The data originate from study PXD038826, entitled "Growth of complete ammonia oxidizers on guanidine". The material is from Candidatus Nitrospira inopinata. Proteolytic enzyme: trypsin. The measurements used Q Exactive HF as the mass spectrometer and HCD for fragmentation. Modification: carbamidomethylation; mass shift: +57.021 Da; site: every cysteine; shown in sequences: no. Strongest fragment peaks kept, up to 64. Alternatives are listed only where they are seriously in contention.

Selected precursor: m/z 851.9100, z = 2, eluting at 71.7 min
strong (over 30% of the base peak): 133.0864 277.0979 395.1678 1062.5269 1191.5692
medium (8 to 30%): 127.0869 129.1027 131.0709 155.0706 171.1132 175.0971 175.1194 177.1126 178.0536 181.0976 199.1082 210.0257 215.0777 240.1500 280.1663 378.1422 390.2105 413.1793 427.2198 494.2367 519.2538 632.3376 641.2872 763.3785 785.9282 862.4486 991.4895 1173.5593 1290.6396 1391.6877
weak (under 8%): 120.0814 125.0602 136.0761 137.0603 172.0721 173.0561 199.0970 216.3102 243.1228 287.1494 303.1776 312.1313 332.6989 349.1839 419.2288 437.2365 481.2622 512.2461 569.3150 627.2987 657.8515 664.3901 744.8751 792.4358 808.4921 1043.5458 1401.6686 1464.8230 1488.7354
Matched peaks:
* 175.12 = y1 +R
* 303.18 = y3 +GA
* 390.21 = y4 +S
* 519.25 = y5 +E
* 632.34 = y6 +L
* 763.38 = y7 +M
* 862.45 = y8 +V
* 991.49 = y9 +E
* 1062.53 = y10 +A
* 1191.57 = y11 +E
* 1290.64 = y12 +V
* 1391.69 = y13 +T
* 1488.74 = y14 +P
* 744.88 = y14++
* 215.08 = b2 +[Carbamyl]-GN
* 312.13 = b3 +P
* 413.18 = b4 +T
* 512.25 = b5 +V
* 641.29 = b6 +E
* 1173.56 = y11-H2O
* 395.17 = b4-H2O
* 494.24 = b5-H2O
* 171.11 = PT-CO internal
* 181.10 = PT-H2O internal
* 199.11 = PT internal
* 427.22 = PTVE internal
* 627.30 = PTVEAE internal
Call: [Carbamyl]-GNPTVEAEVMLESGAR
How sure: strong, 85%
Other candidates: another sequence or form (very weak, 15%)
Elemental formula: C69H115N21O27S; Calculated monoisotopic mass: 1701.7992 Da; Error: +3.7 ppm; Cleavages seen: 13 of 15; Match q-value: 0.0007; Protein match: Enolase (eno, A0A0S4L042); Protein positions: 17-32; Taxon: Candidatus Nitrospira; Observed mass: 1701.805 Da; Order taken from the database: G1-N2, G14-A15